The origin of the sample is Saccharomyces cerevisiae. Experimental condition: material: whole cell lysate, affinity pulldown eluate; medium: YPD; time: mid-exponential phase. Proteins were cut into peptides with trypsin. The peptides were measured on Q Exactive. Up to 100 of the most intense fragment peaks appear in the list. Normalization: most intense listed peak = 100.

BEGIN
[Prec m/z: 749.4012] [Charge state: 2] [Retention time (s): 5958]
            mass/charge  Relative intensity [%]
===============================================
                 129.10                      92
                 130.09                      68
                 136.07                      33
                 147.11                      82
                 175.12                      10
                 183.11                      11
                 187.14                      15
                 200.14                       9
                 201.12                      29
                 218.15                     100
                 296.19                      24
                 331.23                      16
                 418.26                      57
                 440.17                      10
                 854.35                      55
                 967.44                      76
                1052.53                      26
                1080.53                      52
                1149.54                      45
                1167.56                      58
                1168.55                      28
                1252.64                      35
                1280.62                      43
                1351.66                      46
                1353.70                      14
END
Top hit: [Gln->pyro-Glu]-QEAQREELISLAK (very strong)
PTMs: cyclisation to pyroglutamate on the N-terminus
Elemental formula: C64H108N18O23
Calculated monoisotopic mass: 1496.7835 Da
Error: +2.9 ppm
Bonds covered: 7 of 12
Species: Saccharomyces cerevisiae
Stretches of unproven order: Q1-Q4, R5-E7
Annotation:
129.10	y1-H2O
130.09	y1-NH3
147.11	y1
200.14	y2-H2O
201.12	y2-NH3
218.15	y2
331.23	y3
418.26	y4
440.17	b4
854.35	b7
967.44	b8
1052.53	a9
1080.53	b9
1149.54	b10-H2O
1167.56	b10
1252.64	a11
1280.62	b11
1351.66	b12